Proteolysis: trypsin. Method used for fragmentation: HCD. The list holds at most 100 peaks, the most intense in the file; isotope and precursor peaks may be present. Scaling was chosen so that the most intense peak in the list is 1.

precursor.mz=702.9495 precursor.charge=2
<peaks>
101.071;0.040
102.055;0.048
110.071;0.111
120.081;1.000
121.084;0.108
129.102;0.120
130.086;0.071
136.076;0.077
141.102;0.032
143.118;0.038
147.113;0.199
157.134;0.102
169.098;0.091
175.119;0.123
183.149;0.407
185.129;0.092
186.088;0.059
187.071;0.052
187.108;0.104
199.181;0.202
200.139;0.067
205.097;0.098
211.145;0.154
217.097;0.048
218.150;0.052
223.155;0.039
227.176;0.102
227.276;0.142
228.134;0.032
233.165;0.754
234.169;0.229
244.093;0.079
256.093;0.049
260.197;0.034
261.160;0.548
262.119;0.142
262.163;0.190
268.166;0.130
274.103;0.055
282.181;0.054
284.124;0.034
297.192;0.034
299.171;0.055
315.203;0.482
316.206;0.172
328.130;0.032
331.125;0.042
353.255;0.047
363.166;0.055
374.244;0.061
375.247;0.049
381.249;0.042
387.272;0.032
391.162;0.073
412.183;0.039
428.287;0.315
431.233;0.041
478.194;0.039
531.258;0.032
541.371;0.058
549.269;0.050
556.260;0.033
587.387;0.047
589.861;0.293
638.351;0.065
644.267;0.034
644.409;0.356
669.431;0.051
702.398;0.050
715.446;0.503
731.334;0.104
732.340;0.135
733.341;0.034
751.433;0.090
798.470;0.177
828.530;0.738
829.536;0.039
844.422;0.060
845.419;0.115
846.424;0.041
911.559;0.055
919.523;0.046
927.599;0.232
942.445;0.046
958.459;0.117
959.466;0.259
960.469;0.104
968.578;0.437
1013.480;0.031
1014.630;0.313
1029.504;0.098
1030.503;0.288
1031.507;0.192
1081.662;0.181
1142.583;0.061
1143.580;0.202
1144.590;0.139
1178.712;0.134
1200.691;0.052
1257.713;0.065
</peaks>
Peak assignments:
101.071,immonium Q
102.055,immonium E
129.102,y1-H2O
130.086,y1-NH3
147.113,y1
199.181,a2
227.176,b2
260.197,y2
428.287,y4
541.371,y5
589.861,y11++
669.431,y6
798.470,y7
911.559,y8
968.578,y9
1081.662,y10
1178.712,y11
Assignment: LLPLGIEQLPALK
Conf.: firm, 99%
Mods: none
Theoretical neutral mass: 1403.8752 Da
Error: +6.6 ppm
Matched intensity: 18%
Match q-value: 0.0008
Neutral mass: 1403.884 Da